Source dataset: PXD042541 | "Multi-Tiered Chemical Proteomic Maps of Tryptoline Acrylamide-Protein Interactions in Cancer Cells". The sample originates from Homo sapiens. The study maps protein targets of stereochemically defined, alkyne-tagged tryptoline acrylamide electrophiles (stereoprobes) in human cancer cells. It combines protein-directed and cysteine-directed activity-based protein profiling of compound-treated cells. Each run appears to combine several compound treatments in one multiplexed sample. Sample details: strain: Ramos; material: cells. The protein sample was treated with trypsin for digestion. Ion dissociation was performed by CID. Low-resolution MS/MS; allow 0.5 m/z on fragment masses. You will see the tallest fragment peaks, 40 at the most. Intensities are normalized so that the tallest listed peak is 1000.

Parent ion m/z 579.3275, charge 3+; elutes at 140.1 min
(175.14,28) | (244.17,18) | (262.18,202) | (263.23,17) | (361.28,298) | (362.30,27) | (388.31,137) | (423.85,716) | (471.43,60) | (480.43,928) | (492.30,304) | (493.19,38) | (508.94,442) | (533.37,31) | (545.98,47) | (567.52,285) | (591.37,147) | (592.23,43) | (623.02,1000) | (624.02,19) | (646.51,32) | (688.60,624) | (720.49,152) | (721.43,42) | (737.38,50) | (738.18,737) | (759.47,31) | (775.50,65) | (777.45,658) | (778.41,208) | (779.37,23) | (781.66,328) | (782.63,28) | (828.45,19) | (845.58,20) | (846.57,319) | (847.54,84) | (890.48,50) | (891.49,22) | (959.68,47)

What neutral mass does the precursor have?
The m/z less the proton mass (1.00728), all multiplied by 3, is 1734.961 Da.

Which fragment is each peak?
175.14 (y1); 262.18 (y2); 361.28 (y3); 492.30 (y4); 591.37 (y5); 720.49 (y6); 777.45 (y7); 890.48 (y8); 545.98 (y10++); 533.37 (b2); 646.51 (b3); 775.50 (b4); 388.31 (b4++); 846.57 (b5); 423.85 (b5++); 959.68 (b6); 480.43 (b6++); 508.94 (b7++); 623.02 (b9++); 688.60 (b10++); 738.18 (b11++); 781.66 (b12++); 759.47 (y7-H2O); 471.43 (b6-H2O++); 362.30 (y3 M+1); 493.19 (y4 M+1); 592.23 (y5 M+1); 721.43 (y6 M+1); 778.41 (y7 M+1); 847.54 (b5 M+1); 891.49 (y8 M+1)

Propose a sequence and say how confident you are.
{"[TMTpro]-EVLEALGEVMVSR": 0.99}

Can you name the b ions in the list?
b2, b3, b4, b5, b6, b7, b9, b10, b11 and b12.